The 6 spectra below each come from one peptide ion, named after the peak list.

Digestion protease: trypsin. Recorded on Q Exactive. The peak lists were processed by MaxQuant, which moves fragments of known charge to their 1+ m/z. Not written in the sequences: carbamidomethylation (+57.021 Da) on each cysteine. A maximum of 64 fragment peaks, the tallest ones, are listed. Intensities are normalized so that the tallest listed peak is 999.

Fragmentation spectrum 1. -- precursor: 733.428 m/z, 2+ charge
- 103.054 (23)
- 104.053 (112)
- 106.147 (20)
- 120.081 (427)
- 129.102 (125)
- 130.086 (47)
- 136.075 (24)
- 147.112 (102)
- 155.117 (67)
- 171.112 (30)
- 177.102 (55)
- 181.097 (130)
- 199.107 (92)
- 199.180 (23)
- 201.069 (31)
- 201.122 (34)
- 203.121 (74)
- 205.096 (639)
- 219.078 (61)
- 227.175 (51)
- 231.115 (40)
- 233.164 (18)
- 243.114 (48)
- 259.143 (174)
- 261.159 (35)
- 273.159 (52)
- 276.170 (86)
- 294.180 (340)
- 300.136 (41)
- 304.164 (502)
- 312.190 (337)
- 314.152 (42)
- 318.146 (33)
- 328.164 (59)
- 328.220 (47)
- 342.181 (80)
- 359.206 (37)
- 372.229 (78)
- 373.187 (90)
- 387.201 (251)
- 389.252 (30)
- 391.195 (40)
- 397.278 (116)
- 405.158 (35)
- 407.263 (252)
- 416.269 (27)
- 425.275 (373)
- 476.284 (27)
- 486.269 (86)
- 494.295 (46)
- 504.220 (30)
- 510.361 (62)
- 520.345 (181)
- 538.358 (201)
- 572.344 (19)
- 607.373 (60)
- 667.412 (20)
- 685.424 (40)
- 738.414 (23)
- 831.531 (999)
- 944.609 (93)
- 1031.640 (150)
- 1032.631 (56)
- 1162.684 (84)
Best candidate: FGVMSIPTLILFK [99%]
Identified fragments: 104.053 (imm M) | 120.081 (imm F) | 129.102 (y1-H2O) | 130.086 (y1-NH3) | 147.112 (y1) | 171.112 (internal PT-CO) | 177.102 (a2) | 181.097 (internal PT-H2O) | 199.107 (internal PT) | 199.180 (internal LI-CO) | 201.069 (internal MS-H2O) | 201.122 (internal SI) | 203.121 (internal VM-CO) | 205.096 (b2) | 219.078 (internal MS) | 227.175 (internal LI) | 231.115 (internal VM) | 233.164 (internal LF-CO) | 261.159 (internal LF) | 276.170 (a3) | 294.180 (y2) | 300.136 (internal VMS-H2O) | 304.164 (b3) | 312.190 (internal IPT) | 318.146 (internal VMS) | 328.220 (internal TLI) | 389.252 (y3-H2O) | 407.263 (y3) | 416.269 (y7 2+) | 425.275 (internal IPTL) | 504.220 (b5-H2O) | 520.345 (y4) | 538.358 (internal PTLIL) | 685.424 (internal PTLILF) | 831.531 (y7) | 944.609 (y8) | 1031.640 (y9) | 1162.684 (y10)

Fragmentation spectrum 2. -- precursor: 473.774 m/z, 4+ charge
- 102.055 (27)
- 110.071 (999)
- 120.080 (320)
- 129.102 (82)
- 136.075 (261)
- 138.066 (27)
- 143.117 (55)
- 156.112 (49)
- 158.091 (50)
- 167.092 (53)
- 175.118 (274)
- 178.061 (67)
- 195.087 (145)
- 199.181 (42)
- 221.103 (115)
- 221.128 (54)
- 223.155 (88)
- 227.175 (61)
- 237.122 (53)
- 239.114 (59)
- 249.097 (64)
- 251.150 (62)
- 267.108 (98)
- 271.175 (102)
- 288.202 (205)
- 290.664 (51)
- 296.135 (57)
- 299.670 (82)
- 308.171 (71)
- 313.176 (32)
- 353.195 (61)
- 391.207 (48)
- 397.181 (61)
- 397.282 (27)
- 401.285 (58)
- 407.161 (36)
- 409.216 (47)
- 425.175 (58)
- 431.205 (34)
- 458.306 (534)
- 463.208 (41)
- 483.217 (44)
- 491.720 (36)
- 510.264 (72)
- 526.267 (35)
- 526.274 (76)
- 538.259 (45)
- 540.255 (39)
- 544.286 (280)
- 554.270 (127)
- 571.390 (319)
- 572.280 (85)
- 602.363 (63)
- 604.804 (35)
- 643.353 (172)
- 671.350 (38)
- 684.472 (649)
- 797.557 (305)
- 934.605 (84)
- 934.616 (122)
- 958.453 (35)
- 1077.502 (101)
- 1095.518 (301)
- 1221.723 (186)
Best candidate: LGHTYVGTEHILLGLIR [99%]
Identified fragments: 102.055 (imm E) | 110.071 (imm H) | 136.075 (imm Y) | 143.117 (a2) | 158.091 (y1-NH3) | 167.092 (internal GH-CO) | 175.118 (y1) | 195.087 (internal GH) | 199.181 (internal IL-CO) | 221.103 (internal HT-H2O) | 223.155 (internal HI-CO) | 227.175 (internal IL) | 239.114 (internal HT) | 249.097 (internal EH-H2O) | 251.150 (internal HI) | 267.108 (internal EH) | 271.175 (y2-NH3) | 288.202 (y2) | 296.135 (internal GHT) | 308.171 (b3) | 391.207 (b4-H2O) | 397.282 (internal ILLG) | 401.285 (y3) | 409.216 (b4) | 425.175 (internal GTEH) | 458.306 (y4) | 544.286 (a5) | 554.270 (b5-H2O) | 571.390 (y5) | 572.280 (b5) | 602.363 (y11-H2O 2+) | 604.804 (b11 2+) | 643.353 (a6) | 671.350 (b6) | 684.472 (y6) | 797.557 (y7) | 934.616 (y8) | 958.453 (b9) | 1077.502 (b10-H2O) | 1095.518 (b10) | 1221.723 (y11)

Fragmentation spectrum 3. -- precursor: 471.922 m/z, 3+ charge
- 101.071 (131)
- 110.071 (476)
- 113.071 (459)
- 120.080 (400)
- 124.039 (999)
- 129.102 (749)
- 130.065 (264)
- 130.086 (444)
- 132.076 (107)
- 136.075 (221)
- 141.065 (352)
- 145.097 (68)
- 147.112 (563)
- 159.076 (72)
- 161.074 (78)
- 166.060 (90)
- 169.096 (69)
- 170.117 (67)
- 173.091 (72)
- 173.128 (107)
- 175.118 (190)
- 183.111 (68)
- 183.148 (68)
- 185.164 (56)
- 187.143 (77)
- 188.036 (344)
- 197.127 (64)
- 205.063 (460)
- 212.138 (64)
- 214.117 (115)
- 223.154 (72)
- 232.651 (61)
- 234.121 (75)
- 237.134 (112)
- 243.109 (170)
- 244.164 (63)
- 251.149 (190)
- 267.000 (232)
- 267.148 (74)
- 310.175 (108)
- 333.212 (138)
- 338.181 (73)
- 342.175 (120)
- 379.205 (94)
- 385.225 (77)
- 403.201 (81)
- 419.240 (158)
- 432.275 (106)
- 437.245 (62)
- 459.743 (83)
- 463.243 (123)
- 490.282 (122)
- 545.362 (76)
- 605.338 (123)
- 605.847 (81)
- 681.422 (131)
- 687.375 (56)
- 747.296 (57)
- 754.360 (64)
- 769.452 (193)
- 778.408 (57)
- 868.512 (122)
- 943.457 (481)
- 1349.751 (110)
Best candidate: GM[Oxidation]VNQVSHLVSVK [99%]
Identified fragments: 101.071 (imm Q) | 110.071 (imm H) | 129.102 (y1-H2O) | 130.086 (y1-NH3) | 141.065 (b2-CH4SO) | 147.112 (y1) | 205.063 (b2) | 333.212 (y3) | 338.181 (internal SHL) | 342.175 (internal VNQ) | 385.225 (y7 2+) | 432.275 (y4) | 437.245 (internal VSHL) | 490.282 (y9-NH3 2+) | 545.362 (y5) | 769.452 (y7) | 868.512 (y8)

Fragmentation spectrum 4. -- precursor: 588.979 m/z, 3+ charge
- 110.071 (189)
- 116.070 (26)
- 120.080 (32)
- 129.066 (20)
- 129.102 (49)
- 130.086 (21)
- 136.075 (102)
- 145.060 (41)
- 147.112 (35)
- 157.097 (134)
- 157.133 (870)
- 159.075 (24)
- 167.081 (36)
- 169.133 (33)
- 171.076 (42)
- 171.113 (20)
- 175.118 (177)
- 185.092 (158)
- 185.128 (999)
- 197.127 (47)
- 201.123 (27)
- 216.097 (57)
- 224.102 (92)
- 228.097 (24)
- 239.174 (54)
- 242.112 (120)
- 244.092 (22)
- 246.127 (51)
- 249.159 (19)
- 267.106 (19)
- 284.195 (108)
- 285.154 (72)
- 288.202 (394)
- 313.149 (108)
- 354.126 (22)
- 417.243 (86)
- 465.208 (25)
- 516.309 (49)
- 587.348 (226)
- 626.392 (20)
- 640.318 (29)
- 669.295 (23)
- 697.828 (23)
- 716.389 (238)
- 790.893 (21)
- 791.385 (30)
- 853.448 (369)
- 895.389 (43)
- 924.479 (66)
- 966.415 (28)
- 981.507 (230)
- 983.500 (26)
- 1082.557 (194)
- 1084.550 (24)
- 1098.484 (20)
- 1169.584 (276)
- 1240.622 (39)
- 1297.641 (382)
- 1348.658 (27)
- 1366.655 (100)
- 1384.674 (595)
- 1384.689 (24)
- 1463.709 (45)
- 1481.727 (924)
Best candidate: AIVPSGASTGAHEAVELR [99%]
Identified fragments: 110.071 (imm H) | 129.066 (internal GA) | 145.060 (internal SG) | 157.097 (internal PS-CO) | 157.133 (a2) | 159.075 (internal AS) | 167.081 (internal PS-H2O) | 169.133 (internal VP-CO) | 171.113 (internal AV) | 175.118 (y1) | 185.092 (internal PS) | 185.128 (b2) | 197.127 (internal VP) | 216.097 (internal SGA) | 224.102 (internal PSG-H2O) | 242.112 (internal PSG) | 267.106 (internal HE) | 284.195 (b3) | 288.202 (y2) | 313.149 (internal PSGA) | 417.243 (y3) | 516.309 (y4) | 587.348 (y5) | 640.318 (y13-H2O 2+) | 716.389 (y6) | 853.448 (y7) | 924.479 (y8) | 981.507 (y9) | 1082.557 (y10) | 1169.584 (y11) | 1240.622 (y12) | 1297.641 (y13) | 1366.655 (y14-H2O) | 1384.674 (y14) | 1463.709 (y15-H2O) | 1481.727 (y15)

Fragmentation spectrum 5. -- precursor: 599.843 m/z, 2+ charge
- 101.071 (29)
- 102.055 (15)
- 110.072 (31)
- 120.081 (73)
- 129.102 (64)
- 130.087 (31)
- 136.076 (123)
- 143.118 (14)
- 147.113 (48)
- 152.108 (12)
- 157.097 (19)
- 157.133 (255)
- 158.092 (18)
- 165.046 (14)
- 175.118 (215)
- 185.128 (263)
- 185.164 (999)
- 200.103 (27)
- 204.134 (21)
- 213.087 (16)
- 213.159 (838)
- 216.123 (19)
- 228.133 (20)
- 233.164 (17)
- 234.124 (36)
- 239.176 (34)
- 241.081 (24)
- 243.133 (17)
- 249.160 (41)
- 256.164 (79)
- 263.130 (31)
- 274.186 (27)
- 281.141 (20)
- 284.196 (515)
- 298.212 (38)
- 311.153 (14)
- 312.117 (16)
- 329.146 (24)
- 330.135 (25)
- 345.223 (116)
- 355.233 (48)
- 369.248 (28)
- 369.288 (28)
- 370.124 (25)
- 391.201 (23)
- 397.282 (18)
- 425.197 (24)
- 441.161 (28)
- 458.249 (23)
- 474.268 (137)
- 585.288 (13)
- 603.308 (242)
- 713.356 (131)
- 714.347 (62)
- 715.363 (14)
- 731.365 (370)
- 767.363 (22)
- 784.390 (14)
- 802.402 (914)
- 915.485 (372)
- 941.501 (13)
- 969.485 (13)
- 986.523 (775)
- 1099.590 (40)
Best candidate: VLALAQEEAVR [99%]
Identified fragments: 101.071 (imm Q) | 102.055 (imm E) | 157.133 (internal LA-CO) | 158.092 (y1-NH3) | 175.118 (y1) | 185.128 (internal LA) | 185.164 (a2) | 200.103 (internal AQ) | 213.159 (b2) | 256.164 (internal ALA) | 274.186 (y2) | 284.196 (b3) | 298.212 (internal LAL) | 329.146 (internal AQE) | 345.223 (y3) | 369.248 (internal LALA) | 397.282 (b4) | 458.249 (y8 2+) | 474.268 (y4) | 603.308 (y5) | 713.356 (y6-H2O) | 731.365 (y6) | 784.390 (y7-H2O) | 802.402 (y7) | 915.485 (y8) | 986.523 (y9)

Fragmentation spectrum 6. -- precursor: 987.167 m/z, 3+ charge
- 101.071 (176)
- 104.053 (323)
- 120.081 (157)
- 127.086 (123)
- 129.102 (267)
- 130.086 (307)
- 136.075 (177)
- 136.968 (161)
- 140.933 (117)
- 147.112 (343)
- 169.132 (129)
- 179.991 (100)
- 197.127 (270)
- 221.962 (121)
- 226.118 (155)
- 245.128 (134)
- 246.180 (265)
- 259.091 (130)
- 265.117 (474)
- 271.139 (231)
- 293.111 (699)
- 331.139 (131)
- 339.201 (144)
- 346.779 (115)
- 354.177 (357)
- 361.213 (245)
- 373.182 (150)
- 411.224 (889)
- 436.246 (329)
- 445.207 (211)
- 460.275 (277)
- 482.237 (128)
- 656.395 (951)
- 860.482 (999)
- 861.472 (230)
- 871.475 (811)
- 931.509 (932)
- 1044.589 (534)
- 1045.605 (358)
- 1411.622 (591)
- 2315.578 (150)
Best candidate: EYIGPAQQGIEEAMQNGVLAGFPVVDVK [90%]
Identified fragments: 101.071 (imm Q) | 104.053 (imm M) | 120.081 (imm F) | 129.102 (y1-H2O) | 130.086 (y1-NH3) | 136.075 (imm Y) | 147.112 (y1) | 169.132 (internal PV-CO) | 197.127 (internal PV) | 226.118 (internal GPA) | 245.128 (internal FP) | 246.180 (y2) | 259.091 (internal EE) | 265.117 (a2) | 271.139 (internal NGV) | 293.111 (b2) | 331.139 (internal AMQ) | 339.201 (internal IGPA) | 354.177 (internal GPAQ) | 361.213 (y3) | 373.182 (internal AGFP) | 411.224 (internal PVVD) | 445.207 (b4-H2O) | 460.275 (y4) | 656.395 (y6) | 860.482 (y8) | 931.509 (y9) | 1044.589 (y10)